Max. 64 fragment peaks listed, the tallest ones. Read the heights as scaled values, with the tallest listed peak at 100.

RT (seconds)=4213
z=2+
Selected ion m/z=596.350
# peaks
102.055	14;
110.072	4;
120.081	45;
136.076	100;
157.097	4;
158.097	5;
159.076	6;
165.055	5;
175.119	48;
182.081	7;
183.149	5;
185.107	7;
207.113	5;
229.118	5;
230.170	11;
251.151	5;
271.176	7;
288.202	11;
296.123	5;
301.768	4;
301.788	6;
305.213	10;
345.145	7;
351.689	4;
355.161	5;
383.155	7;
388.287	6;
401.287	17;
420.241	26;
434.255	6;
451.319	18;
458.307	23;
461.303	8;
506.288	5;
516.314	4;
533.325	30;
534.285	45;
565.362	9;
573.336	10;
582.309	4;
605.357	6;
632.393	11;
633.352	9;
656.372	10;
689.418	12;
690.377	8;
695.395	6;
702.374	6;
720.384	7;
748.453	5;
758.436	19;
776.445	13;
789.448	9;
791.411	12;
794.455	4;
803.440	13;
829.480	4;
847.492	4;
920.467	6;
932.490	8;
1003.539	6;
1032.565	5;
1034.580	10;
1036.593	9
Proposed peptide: [TMTpro]-EIEDILR [long shot, 30%]; else [TMTpro]-ELEDLLR [long shot, 30%]; else [TMTpro]-ELEDIIR [long shot, 30%]
The I/L forms fit the peaks equally well.
Precursor neutral mass: 1190.685 Da
Labelled peaks (top candidate): y1+ at 175.119, y2+ at 288.202, y3+ at 401.287, y4+ at 516.314, y6+ at 758.436, b1+ at 434.255, b4+ at 791.411, y2-NH3+ at 271.176, imm E at 102.055, tag ion at 305.213

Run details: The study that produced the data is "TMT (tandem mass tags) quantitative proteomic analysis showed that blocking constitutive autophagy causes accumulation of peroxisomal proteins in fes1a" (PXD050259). Source species: Arabidopsis thaliana. Recorded for this sample: material: seedlings; medium: MS solid medium. The digestion used trypsin. The spectra come from Q Exactive HF, and fragmentation was by HCD.